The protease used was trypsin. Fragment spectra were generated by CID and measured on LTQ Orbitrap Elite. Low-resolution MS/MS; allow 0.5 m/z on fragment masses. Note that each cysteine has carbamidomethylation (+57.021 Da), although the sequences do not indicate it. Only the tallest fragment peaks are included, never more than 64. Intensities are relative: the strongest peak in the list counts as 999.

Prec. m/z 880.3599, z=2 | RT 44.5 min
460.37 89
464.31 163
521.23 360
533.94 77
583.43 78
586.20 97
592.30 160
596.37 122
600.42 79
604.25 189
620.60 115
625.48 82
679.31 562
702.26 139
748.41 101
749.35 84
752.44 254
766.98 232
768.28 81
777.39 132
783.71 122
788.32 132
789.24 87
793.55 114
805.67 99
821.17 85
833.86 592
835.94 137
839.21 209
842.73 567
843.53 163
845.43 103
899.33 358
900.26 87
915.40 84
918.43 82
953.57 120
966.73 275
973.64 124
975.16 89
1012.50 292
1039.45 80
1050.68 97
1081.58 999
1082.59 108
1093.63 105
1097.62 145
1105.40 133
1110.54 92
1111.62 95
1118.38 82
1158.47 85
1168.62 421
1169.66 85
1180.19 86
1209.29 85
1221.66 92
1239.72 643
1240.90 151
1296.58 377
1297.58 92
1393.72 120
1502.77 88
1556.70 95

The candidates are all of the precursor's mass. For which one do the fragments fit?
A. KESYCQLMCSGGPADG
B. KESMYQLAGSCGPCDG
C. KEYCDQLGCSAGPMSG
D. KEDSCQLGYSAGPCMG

Answer: D, KEDSCQLGYSAGPCMG. How many b and y ions does each candidate match? 4 for A, 4 for B, 2 for C and 18 for D.

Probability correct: 0.99
Ions assigned: 1081.58 b(9)+, 1239.72 b(11)+, 679.31 y(7)+, 1168.62 b(10)+, 1296.58 b(12)+, 521.23 y(5)+, 899.33 y(9)+, 1012.50 y(10)+, 464.31 y(4)+, 592.30 y(6)+, 1240.90 b(11)+ isotope, 1393.72 b(13)+, 1082.59 b(9)+ isotope, 748.41 b(6)+, 1297.58 b(12)+ isotope, 1221.66 b(11)-H2O+, 460.37 b(4)+, 1502.77 y(14)+, 900.26 y(9)+ isotope, 1169.66 b(10)+ isotope, 918.43 b(8)+